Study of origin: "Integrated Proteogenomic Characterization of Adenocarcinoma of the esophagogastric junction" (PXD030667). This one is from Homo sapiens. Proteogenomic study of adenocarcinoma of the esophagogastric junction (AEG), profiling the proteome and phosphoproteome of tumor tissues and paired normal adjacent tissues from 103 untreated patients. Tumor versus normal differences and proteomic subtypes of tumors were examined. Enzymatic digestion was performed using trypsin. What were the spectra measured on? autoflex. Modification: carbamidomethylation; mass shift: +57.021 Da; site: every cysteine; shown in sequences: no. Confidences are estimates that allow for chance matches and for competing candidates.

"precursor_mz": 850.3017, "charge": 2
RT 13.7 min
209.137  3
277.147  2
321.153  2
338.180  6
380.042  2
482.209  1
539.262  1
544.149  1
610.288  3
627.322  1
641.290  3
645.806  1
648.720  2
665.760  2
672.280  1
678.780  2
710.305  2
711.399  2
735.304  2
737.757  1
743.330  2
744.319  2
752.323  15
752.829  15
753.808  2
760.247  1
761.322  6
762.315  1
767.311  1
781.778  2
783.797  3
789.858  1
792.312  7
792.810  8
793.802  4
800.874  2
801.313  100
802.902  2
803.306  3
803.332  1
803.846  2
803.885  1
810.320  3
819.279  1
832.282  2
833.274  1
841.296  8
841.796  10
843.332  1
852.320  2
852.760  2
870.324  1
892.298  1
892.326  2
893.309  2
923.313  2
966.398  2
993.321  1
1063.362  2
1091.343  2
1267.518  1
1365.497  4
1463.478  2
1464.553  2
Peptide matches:
1) HVTSNAS[+79.9663]DS[+79.9663]ESSYR [low]
2) HVTSNAS[+79.9663]DSESS[+79.9663]YR [very low]
3) HVTSNAS[+79.9663]DSES[+79.9663]SYR [very low]
The site of the modification is ambiguous.
Protein match: Disks large homolog 1 (DLG1, Q12959)
Neutral mass: 1698.589 Da
Annotated peaks under the best match:
- 801.31: parent-H3PO4^2+
- 841.80: parent-NH3^2+
- 841.30: parent-H2O^2+
- 338.18: b3
- 1365.50: y12-H3PO4
- 209.14: a2
- 641.29: y5
- 610.29: b6
- 710.31: y6-H3PO4
- 1463.48: y12
- 781.78: y13^2+
- 321.15: y2-NH3
- 1464.55: y13-H3PO4
- 892.33: b8
- 1063.36: y9-H3PO4
- 923.31: y7
- 539.26: b5